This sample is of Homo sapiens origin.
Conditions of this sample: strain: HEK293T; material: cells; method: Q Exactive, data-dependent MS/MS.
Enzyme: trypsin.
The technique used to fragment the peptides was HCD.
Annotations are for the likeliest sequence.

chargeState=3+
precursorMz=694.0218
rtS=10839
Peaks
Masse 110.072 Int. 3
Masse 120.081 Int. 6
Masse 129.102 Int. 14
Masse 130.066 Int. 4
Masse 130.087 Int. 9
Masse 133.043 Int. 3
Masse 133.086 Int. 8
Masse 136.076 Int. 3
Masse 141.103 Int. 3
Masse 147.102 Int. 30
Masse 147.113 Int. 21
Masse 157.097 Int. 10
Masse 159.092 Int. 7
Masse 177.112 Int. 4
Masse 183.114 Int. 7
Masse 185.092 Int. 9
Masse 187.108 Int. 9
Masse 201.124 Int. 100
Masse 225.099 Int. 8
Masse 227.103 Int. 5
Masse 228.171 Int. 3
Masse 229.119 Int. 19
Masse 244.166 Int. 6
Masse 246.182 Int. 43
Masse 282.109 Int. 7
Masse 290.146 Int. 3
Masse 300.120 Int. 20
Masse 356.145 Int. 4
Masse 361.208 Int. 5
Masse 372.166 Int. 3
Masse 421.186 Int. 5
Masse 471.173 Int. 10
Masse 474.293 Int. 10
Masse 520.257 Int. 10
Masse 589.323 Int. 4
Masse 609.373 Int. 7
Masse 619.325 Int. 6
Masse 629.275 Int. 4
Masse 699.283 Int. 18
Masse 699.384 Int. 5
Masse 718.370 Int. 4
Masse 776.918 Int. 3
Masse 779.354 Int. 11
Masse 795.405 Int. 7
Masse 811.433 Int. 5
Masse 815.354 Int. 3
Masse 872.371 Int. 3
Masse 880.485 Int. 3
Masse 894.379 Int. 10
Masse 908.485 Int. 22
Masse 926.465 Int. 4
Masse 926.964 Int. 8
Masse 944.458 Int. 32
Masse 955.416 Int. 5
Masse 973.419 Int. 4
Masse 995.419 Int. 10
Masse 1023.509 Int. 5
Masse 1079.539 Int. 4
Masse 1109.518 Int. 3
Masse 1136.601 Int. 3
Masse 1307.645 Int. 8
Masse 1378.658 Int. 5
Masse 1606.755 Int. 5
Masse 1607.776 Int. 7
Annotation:
- y1, 147.11
- y2, 246.18
- y3, 361.21
- y4, 474.29
- y5, 589.32
- y6, 718.37
- y8, 944.46
- y13^2+, 776.92
- y16^2+, 926.47
- b2, 229.12
- b9, 1023.51
- b10, 1136.60
- b14, 1606.76
- y1-H2O, 129.10
- y1-NH3, 130.09
- y2-H2O, 228.17
- a2, 201.12
- internal-PS-CO, 157.10
- internal-PS, 185.09
- internal-PE, 227.10
- internal-PSD-H2O, 282.11
- internal-PSD, 300.12
- internal-PEE, 356.15
- internal-PEED, 471.17
- internal-PERLL, 609.37
- internal-PEEDLD, 699.28
- y16^2+ iso1, 926.96
Best match: DLPSDPERLLPEEDLDVK (confidence 99%)
Modified residues: none | Error: +3.1 ppm | From protein: Mitotic checkpoint serine/threonine-protein kinase BUB1 beta (BUB1B, O60566)